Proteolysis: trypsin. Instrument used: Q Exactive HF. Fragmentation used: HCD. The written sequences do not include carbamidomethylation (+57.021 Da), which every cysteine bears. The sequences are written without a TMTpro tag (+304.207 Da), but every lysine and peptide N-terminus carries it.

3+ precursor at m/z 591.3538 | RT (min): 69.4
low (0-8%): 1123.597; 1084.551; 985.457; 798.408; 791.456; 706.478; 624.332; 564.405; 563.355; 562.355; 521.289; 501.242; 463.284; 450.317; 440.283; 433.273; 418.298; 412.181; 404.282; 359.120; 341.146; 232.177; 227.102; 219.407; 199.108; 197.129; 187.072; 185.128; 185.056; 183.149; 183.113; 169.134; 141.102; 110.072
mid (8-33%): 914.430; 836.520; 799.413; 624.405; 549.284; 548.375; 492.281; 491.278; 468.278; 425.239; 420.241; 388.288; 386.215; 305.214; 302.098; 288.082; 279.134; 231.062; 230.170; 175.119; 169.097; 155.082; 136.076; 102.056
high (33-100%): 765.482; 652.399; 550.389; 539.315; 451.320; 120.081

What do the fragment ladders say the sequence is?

Precursor neutral mass is 1771.040 Da (m/z 591.3538, charge state 3+).

y ladder from the C-terminus, baseline water + proton = 19.018:
y1 451.320: +432.302 = K(+304.21)
y2 550.389: +99.069 = V
y(n) 706.478: +156.089 = tentatively R, or G + V, order unknown
Mass difference, last y ion to MH+: 1065.57 = a gap (residues unknown)

b-ion series, N-terminus onward, starting at 1.007 (a proton):
b1 468.278: +467.271 = Y with the terminal +304.21
b2 539.315: +71.037 = A
b3 652.399: +113.084 = L/I
b4 765.482: +113.083 = L/I
b5 836.520: +71.038 = A
b(n) 1123.597: +287.077 = a gap (residues unknown)
Gap between the last b ion and the whole peptide (MH+, less water): 630.44 = a gap (residues unknown)

From b 836.520, y 706.478 and the neutral mass: 230.06 = a gap consistent with D + D
From b 1123.597, y 706.478 and the neutral mass: 57.02 = G
From b 1123.597, y 550.389 and the neutral mass: 99.07 = V

Reading, N- to C-terminus: YALLA[230.06]GVVK (unresolved stretches are given as masses). L stands for leucine or isoleucine, which have the same mass.

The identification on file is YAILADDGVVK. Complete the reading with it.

DD accounts for the 230.06 gap (calc. 230.054).
Calculated mass 1771.038 Da; observed 1771.040 Da.

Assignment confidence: firm
Identified fragments: 451.32 = y1, 652.40 = b3, 550.39 = y2, 539.32 = b2, 765.48 = b4, 136.08 = immonium Y, 468.28 = b1, 305.21 = cleaved tag, 288.08 = internal DDG, 836.52 = b5, 624.41 = a3, 302.10 = internal ADD, 231.06 = internal DD, 706.48 = y4, 187.07 = internal AD, 359.12 = internal ADDG, 440.28 = a1, 1123.60 = b8, 185.13 = internal AI